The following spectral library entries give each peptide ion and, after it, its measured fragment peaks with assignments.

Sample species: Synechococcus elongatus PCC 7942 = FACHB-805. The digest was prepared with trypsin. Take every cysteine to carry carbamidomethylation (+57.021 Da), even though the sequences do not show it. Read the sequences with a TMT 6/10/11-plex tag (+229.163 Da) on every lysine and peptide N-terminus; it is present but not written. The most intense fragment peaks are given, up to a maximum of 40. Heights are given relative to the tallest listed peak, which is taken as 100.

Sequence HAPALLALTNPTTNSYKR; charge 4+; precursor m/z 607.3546
110.072 = 7 "H immonium"
157.134 = 13 "int. AL-CO"
175.119 = 16 "y1"
185.129 = 13 "int. AL"
216.098 = 7 "int. TN"
230.170 = 28 "intact tag"
244.149 = 7
245.181 = 9
248.181 = 23
268.163 = 25 "b3^2"
289.171 = 30
289.684 = 11
303.682 = 96 "b4^2"
307.182 = 8
346.226 = 30
360.224 = 74 "b5^2"
367.229 = 27 "b1"
402.768 = 7
416.766 = 33 "b6^2"
438.266 = 74 "b2"
452.285 = 10 "b7^2"
492.315 = 7
499.285 = 7 "y6^2"
549.809 = 10 "y7^2"
578.362 = 10
589.826 = 11 "y8-NH3^2"
598.335 = 100 "y8^2"
646.844 = 8 "y9-NH3^2"
655.356 = 30 "y9^2"
660.841 = 7
691.445 = 15 "a5"
705.881 = 47 "y10^2"
719.440 = 75 "b5"
762.423 = 24 "y11^2"
789.431 = 8 "y12-NH3^2"
797.941 = 24 "y12^2"
832.524 = 15 "b6"
903.562 = 14 "b7"
1037.538 = 7
1195.663 = 18 "y8"
P(correct): 99%

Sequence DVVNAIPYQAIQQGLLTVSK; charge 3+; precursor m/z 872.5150
110.072 = 17
120.081 = 52
136.076 = 13 "Y immonium"
155.082 = 10
175.119 = 12
183.150 = 11
200.103 = 9 "int. QA"
230.171 = 52 "intact tag"
233.129 = 24 "int. PY-CO"
248.181 = 15
261.124 = 17 "int. PY"
278.150 = 9
339.167 = 17
376.276 = 52 "y1"
389.182 = 40 "int. PYQ"
430.287 = 15
444.266 = 10 "b2"
460.219 = 29 "int. PYQA"
463.308 = 48 "y2"
479.782 = 13
489.360 = 13
543.335 = 11 "b3"
560.397 = 7
562.377 = 22 "y3"
640.424 = 10
657.377 = 27 "b4"
663.424 = 34 "y4"
697.445 = 9
700.419 = 10 "a5"
728.414 = 78 "b5"
776.508 = 20 "y5"
811.488 = 36
813.503 = 10 "a6"
841.498 = 100 "b6"
925.522 = 8
946.614 = 17 "y7"
958.558 = 22
975.056 = 9
1057.627 = 11
1066.562 = 8
P(correct): 99%

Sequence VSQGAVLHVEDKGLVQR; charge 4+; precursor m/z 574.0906
110.072 = 100 "H immonium"
166.061 = 8
175.119 = 34 "y1"
209.140 = 17 "int. HV-CO"
230.170 = 83 "intact tag"
237.135 = 14 "int. HV"
245.182 = 12
247.197 = 14
248.181 = 71
251.150 = 14 "int. LH"
273.176 = 8
301.179 = 12
317.174 = 8
329.238 = 17 "b1"
376.276 = 8
414.292 = 8
416.272 = 9 "b2"
426.253 = 8
427.257 = 8
441.291 = 8
465.309 = 33 "y6^2"
470.607 = 20 "y10^3"
522.822 = 12 "y7^2"
542.413 = 16
544.330 = 11 "b3"
546.327 = 10
557.324 = 8
572.353 = 8 "y5"
587.343 = 56 "y8^2"
601.350 = 55 "b4"
636.878 = 83 "y9^2"
644.394 = 20 "a5"
672.388 = 97 "b5"
705.407 = 66 "y10^2"
743.461 = 15 "a6"
761.948 = 24 "y11^2"
771.456 = 61 "b6"
871.509 = 8
884.540 = 31 "b7"
1118.628 = 8
P(correct): 99%

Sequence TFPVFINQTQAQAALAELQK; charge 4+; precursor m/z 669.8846
110.072 = 10
120.081 = 75 "F immonium"
136.076 = 17
175.119 = 13
197.129 = 10 "int. PV"
200.103 = 13 "int. QA"
201.087 = 10 "int. AE"
230.114 = 9 "int. QT"
230.170 = 60 "intact tag"
243.109 = 10 "int. NQ"
248.181 = 22
271.140 = 12 "int. AQA"
331.218 = 13 "b1"
376.276 = 100 "y1"
447.313 = 17
474.240 = 14
478.286 = 52 "b2"
487.308 = 19 "y2-NH3"
504.334 = 78 "y2"
556.366 = 15
571.340 = 37
573.308 = 20
586.412 = 15
617.418 = 45 "y3"
642.414 = 24
646.412 = 14 "a4"
658.395 = 12
674.407 = 84 "b4"
738.908 = 10
746.461 = 25 "y4"
773.761 = 9
793.482 = 19 "a5"
800.434 = 21
817.498 = 28 "y5"
821.476 = 78 "b5"
928.539 = 9
930.588 = 10 "y6"
934.560 = 35 "b6"
1001.620 = 9 "y7"
1048.603 = 14 "b7"
P(correct): 99%

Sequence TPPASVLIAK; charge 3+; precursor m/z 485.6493
110.072 = 6
173.150 = 3
175.119 = 4
194.164 = 5
199.181 = 10
200.642 = 9
208.153 = 3
214.639 = 6
230.170 = 39 "intact tag"
245.181 = 3
248.181 = 23
263.165 = 6
287.191 = 3
299.200 = 4
303.223 = 4 "a1"
319.198 = 3
331.218 = 27 "b1"
333.194 = 9
335.172 = 8
342.200 = 4
353.182 = 8 "int. PPAS"
368.731 = 3
376.276 = 47 "y1"
384.245 = 4
424.255 = 6
434.239 = 3
446.310 = 4
447.313 = 100 "y2"
452.250 = 5 "int. PPASV"
469.260 = 3
560.397 = 52 "y3"
596.361 = 15 "b4"
655.397 = 8 "a5"
665.382 = 45 "b5-H2O"
673.481 = 11 "y4"
683.393 = 53 "b5"
754.466 = 12 "a6"
764.449 = 7 "b6-H2O"
782.461 = 34 "b6"
895.545 = 9 "b7"
P(correct): 99%